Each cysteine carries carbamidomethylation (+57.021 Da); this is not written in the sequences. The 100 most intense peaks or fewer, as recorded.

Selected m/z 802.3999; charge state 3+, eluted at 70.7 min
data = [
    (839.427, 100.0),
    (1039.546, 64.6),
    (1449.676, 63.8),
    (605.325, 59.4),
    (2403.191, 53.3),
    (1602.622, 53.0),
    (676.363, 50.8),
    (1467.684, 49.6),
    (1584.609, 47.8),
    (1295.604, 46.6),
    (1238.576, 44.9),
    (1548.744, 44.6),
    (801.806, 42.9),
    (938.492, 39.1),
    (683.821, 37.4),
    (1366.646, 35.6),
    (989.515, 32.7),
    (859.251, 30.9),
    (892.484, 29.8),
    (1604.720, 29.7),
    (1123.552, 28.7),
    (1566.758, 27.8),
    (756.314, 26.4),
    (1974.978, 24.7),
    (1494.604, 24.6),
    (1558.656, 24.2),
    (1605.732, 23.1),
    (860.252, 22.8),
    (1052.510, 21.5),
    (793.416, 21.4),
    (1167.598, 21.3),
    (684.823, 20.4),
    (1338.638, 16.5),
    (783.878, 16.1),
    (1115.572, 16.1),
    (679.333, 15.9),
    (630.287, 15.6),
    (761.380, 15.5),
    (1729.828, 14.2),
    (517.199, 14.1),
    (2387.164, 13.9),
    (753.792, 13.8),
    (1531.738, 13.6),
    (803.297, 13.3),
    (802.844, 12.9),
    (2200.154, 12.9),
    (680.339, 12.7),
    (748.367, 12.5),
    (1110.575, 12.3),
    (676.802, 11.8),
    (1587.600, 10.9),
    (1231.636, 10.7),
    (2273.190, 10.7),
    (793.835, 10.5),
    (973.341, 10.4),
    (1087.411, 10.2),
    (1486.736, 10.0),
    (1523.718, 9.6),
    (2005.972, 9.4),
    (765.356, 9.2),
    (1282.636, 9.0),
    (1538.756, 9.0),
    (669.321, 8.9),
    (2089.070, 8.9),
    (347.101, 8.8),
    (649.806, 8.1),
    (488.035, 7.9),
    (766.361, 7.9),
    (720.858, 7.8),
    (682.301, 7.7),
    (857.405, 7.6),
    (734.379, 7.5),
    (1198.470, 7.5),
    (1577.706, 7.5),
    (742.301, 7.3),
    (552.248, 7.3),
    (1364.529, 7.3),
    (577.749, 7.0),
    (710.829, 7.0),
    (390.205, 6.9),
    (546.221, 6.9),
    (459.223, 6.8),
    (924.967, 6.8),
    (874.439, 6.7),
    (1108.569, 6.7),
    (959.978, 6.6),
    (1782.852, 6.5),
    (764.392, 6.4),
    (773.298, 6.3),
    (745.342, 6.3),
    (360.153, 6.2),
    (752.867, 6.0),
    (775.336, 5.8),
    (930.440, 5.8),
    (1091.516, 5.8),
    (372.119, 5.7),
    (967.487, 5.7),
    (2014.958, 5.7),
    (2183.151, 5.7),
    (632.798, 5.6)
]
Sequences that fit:
1. KHEGLDIVCADGATVYAPFDVK (99%)
Molecular formula: C107H165N27O34S | Share of listed intensity explained: 47% | Bonds covered: 11 of 21 | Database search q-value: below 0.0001 | Measured neutral mass: 2404.178 Da | Residues the ladder does not order: K1-I7, P18-K22
Peaks accounted for: 347.101 [internal CAD]; 360.153 [internal PFD]; 459.223 [internal PFDV]; 605.325 [y5]; 676.363 [y6]; 683.821 [b13^2+]; 783.878 [b15^2+]; 793.416 [b7]; 839.427 [y7]; 892.484 [b8]; 938.492 [y8]; 1039.546 [y9]; 1052.510 [b9]; 1110.575 [y10]; 1123.552 [b10]; 1167.598 [y11]; 1238.576 [b11]; 1282.636 [y12]; 1295.604 [b12]; 1338.638 [a13]; 1366.646 [b13]; 1449.676 [b14-H2O]; 1467.684 [b14]; 1538.756 [a15]; 1548.744 [b15-H2O]; 1566.758 [b15]; 1729.828 [b16]; 1782.852 [b17-H2O]

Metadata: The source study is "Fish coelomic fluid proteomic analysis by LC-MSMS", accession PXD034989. The digestion used trypsin. Measurements were performed with timsTOF Pro as the instrument.